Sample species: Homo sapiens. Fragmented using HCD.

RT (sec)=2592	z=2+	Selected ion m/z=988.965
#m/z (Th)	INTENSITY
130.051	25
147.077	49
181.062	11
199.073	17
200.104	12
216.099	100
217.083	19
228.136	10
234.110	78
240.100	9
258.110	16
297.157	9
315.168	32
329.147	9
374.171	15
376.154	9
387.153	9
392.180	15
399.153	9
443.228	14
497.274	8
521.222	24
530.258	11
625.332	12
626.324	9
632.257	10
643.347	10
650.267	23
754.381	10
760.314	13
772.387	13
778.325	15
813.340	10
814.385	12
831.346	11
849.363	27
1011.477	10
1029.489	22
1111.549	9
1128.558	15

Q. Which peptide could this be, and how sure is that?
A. SQVQSLEQEVAQEEGTSQ (high)

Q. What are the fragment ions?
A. 216.099 = b2, 234.110 = y2, 147.077 = y1, 315.168 = b3, 849.363 = y8, 130.051 = y1-17, 521.222 = y5, 650.267 = y6, 1029.489 = b9, 217.083 = y2-17, 199.073 = b2-17, 258.110 = int. EQ, 374.171 = y4-18, 1128.558 = b10, 778.325 = y7, 392.180 = y4, 443.228 = b4, 760.314 = y7-18, 772.387 = b7, 200.104 = int. AQ, 625.332 = b6-18, 831.346 = y8-18, 530.258 = b5, 643.347 = b6, 754.381 = b7-18, 1011.477 = b9-18, 632.257 = y6-18, 228.136 = int. QV, 387.153 = int. EQE, 626.324 = b6-17, 297.157 = b3-18, 329.147 = int. AQE, 240.100 = int. EQ-18

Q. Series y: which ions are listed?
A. y1, y2, y4, y5, y6, y7 and y8.

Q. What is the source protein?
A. Centrosomal protein of 85 kDa (CEP85, Q6P2H3), residues 595 to 612.

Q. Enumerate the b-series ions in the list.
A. b2, b3, b4, b5, b6, b7, b9 and b10.